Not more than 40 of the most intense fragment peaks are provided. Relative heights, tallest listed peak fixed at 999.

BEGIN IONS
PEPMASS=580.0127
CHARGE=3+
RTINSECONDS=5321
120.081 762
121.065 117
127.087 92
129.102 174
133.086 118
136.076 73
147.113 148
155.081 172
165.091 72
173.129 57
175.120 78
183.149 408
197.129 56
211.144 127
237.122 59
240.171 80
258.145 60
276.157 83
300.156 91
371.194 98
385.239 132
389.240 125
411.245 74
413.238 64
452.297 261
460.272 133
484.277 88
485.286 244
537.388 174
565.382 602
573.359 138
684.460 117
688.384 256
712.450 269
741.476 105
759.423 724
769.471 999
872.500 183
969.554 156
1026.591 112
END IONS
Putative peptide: RPVVLFGPIADIALEK (99%)
Molecular formula: C82H136N20O21
Theoretical neutral mass: 1737.0189 Da
Source protein: Tight junction protein 2 (TJP2, A0A3Q1NJS7)
Taxon: Bos taurus
Measured neutral mass: 1737.016 Da
Order not shown by the fragments: R1-V4
What each peak is: 120.08 [Imm-F], 127.09 [internal GP-CO], 129.10 [y1-H2O], 147.11 [y1], 155.08 [internal GP], 183.15 [internal PI-CO], 197.13 [internal PV], 211.14 [internal PI], 258.15 [y2-H2O], 276.16 [y2], 300.16 [internal IAD], 371.19 [internal ADIA], 385.24 [b7 2+], 389.24 [y3], 413.24 [internal IADI], 452.30 [b4], 460.27 [y4], 485.29 [y9 2+], 537.39 [a5], 565.38 [b5], 573.36 [y5], 688.38 [y6], 712.45 [b6], 741.48 [a7], 759.42 [y7], 769.47 [b7], 872.50 [y8], 969.55 [y9], 1026.59 [y10]

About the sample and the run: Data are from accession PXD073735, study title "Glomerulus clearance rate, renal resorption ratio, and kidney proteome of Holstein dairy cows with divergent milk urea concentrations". Sample origin: Bos taurus. Experimental condition: strain: German Holstein; material: kidney cortex and medulla; medium: total mixed ration, 15% crude protein. The proteins had been digested by trypsin. The experiment used Q Exactive HF as its mass spectrometer.